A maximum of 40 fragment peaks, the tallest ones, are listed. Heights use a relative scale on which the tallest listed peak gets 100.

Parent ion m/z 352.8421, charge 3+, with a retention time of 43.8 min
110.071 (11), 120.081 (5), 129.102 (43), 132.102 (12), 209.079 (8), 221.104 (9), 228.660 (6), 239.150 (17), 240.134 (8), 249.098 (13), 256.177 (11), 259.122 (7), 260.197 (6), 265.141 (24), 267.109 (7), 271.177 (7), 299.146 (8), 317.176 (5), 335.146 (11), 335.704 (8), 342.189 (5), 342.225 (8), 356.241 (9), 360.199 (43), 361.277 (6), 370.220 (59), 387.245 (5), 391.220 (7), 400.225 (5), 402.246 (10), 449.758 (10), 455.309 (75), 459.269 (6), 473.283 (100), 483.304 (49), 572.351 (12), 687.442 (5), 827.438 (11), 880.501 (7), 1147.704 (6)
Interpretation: AEHGWKESL, 0.60
Fragment assignments: 132.10 -> y(1)+, 110.07 -> imm(H)
Probably mixed in: VRNIVANRL (3+, m/z 352.22): 256.18 -> b(2)+, 370.22 -> b(3)+, 402.25 -> y(3)+, 473.28 -> y(4)+, 483.30 -> b(4)+, 572.35 -> y(5)+

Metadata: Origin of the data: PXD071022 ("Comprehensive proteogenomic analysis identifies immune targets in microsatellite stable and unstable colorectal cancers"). Sample origin: Homo sapiens. Experimental condition: material: primary tumor tissue (large intestine); clinical group: colorectal adenocarcinoma; extract: HLA class I peptides (W6/32 immunoprecipitation). No digest: the peptides were measured without adding a protease. What were the spectra measured on? Orbitrap Ascend.